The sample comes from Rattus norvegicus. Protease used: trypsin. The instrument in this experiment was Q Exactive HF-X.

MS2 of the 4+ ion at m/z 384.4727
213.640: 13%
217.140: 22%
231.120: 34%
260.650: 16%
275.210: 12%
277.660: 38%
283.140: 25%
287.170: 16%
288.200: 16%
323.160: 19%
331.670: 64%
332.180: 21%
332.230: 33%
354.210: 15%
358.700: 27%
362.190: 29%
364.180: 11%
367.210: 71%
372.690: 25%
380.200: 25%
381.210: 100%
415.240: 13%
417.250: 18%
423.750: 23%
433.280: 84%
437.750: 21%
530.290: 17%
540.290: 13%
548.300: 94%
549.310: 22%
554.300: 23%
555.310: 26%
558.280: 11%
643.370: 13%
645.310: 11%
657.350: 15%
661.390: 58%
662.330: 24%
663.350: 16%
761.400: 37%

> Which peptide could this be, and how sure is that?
{"NKHPANVILDTGKK": 0.99}

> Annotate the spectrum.
275.210 is y2, 332.230 is y3, 433.280 is y4, 217.140 is y4++, 661.390 is y6, 380.200 is b3, 548.300 is b5, 662.330 is b6, 331.670 is b6++, 761.400 is b7, 381.210 is b7++, 437.750 is b8++, 643.370 is y6-H2O, 362.190 is b3-H2O, 530.290 is b5-H2O, 645.310 is b6-NH3, 323.160 is b6-NH3++, 372.690 is b7-NH3++, 283.140 is internal PAN, 287.170 is internal TGK

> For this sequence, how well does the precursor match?
Theory gives m/z 384.4730; the error is then -0.7 ppm.